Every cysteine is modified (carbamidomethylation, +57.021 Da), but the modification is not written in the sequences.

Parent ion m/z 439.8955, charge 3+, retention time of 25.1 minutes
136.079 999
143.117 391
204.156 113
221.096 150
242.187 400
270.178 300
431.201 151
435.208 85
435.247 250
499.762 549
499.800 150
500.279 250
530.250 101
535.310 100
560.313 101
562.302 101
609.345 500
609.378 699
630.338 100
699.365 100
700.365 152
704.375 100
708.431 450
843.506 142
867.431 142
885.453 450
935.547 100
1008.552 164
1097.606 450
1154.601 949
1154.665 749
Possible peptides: {"YGVLWHCVVGK": "very high, 99%"}
Mods: only the fixed ones
Formula: C62H92N16O14S
Calculated mass: 1316.6700 Da
Bonds covered: 6 of 10
Taxon: Opisthorchis viverrini
Neutral mass: 1316.665 Da
What each peak is:
136.079,immonium Y
1154.601,y10+
499.762,y8++
885.453,y7+
1097.606,y9+
221.096,b2+
562.302,y5+
699.365,y6+

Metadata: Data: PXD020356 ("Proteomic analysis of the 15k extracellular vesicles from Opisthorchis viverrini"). Species sampled: Opisthorchis viverrini. Conditions of this sample: material: extracellular vesicles pelleting at 15,000 g (microvesicles); extract: EV cargo (luminal) proteins. The sample was digested using trypsin. Instrument for these spectra: TripleTOF 6600.